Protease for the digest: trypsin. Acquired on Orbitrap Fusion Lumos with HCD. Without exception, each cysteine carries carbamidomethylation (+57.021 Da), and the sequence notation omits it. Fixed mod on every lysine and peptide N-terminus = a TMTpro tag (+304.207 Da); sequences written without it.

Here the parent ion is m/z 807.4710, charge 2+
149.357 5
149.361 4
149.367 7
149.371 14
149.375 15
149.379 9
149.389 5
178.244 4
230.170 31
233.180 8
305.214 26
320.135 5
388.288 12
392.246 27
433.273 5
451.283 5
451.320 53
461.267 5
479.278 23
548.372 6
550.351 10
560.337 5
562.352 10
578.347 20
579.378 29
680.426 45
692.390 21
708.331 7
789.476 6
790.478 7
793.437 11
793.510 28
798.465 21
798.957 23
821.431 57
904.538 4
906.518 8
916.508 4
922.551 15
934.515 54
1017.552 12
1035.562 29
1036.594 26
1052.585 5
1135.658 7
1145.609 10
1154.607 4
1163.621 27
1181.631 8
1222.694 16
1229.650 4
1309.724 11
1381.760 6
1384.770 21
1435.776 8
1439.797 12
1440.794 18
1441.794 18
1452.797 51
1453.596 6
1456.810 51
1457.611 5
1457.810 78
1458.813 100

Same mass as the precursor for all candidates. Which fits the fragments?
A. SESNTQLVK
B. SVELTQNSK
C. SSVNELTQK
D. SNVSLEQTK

SSVNELTQK, choice C. Matches (b and y ions) = 4 for A, 4 for B, 16 for C and 8 for D.

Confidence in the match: high
Peak identities: [(305.214, "intact tag"), (392.246, "b1"), (451.283, "a2"), (451.320, "y1"), (461.267, "b2-H2O"), (479.278, "b2"), (550.351, "a3"), (560.337, "b3-H2O"), (562.352, "y2-NH3"), (578.347, "b3"), (579.378, "y2"), (680.426, "y3"), (692.390, "b4"), (793.437, "a5"), (793.510, "y4"), (798.465, "precursor-H2O++"), (798.957, "precursor-NH3++"), (821.431, "b5"), (904.538, "y5-H2O"), (906.518, "a6"), (916.508, "b6-H2O"), (922.551, "y5"), (934.515, "b6"), (1017.552, "b7-H2O"), (1035.562, "b7"), (1036.594, "y6"), (1135.658, "y7"), (1145.609, "b8-H2O"), (1163.621, "b8"), (1222.694, "y8")]